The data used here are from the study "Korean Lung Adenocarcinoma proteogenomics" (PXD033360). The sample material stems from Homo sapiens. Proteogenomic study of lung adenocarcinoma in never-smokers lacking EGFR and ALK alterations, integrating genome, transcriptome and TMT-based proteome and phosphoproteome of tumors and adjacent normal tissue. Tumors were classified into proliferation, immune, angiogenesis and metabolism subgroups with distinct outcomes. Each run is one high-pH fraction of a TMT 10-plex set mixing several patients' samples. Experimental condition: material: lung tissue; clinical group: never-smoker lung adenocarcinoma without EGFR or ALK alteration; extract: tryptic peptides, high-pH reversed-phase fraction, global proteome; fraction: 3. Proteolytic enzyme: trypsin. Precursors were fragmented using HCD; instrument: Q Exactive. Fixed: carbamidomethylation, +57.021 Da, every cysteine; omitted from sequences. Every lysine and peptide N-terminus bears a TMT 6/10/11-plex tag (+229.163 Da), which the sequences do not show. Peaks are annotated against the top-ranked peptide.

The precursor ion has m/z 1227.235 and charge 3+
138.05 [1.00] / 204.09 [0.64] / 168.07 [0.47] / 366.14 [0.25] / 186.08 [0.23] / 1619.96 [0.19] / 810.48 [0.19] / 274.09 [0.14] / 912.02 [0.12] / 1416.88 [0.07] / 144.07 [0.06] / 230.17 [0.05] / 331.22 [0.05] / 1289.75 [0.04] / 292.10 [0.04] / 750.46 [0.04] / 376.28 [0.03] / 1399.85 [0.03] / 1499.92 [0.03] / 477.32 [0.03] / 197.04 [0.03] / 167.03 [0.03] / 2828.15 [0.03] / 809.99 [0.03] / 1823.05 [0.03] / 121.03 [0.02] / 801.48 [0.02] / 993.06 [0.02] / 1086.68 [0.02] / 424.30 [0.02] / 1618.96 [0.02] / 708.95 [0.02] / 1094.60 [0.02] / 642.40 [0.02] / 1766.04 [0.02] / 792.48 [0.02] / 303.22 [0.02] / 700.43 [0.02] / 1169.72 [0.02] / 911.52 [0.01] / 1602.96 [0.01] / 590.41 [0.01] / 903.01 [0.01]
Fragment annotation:
* 376.28 = y1
* 477.32 = y2
* 590.41 = y3
* 1086.68 = y8
* 331.22 = b1
* 642.40 = b4
* 303.22 = a1
* 138.05 = oxonium HexNAc fragment
* 144.07 = oxonium HexNAc fragment
* 168.07 = oxonium HexNAc-2H2O
* 186.08 = oxonium HexNAc-H2O
* 204.09 = oxonium HexNAc
* 274.09 = oxonium NeuAc-H2O
* 292.10 = oxonium NeuAc
* 366.14 = oxonium HexHexNAc
* 708.95 = Y0++
* 810.48 = Y1++
* 912.02 = Y2++
* 993.06 = Y3++
* 1416.88 = Y0
* 1619.96 = Y1
* 1766.04 = Y1+Fuc
* 1823.05 = Y2
* 230.17 = intact tag
Top candidate: TPLTAN(HexNAc5Hex5Fuc1NeuAc1)ITK (prob. 90%)
Mods: an N-glycan of composition HexNAc5Hex5Fuc1NeuAc1 on N6
Elemental formula: C145[13C]8H257N19[15N]2O80
Share of listed intensity explained: 89%
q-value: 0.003
Neutral mass: 3678.683 Da
Residues the ladder does not order: P2-T4, A5-N6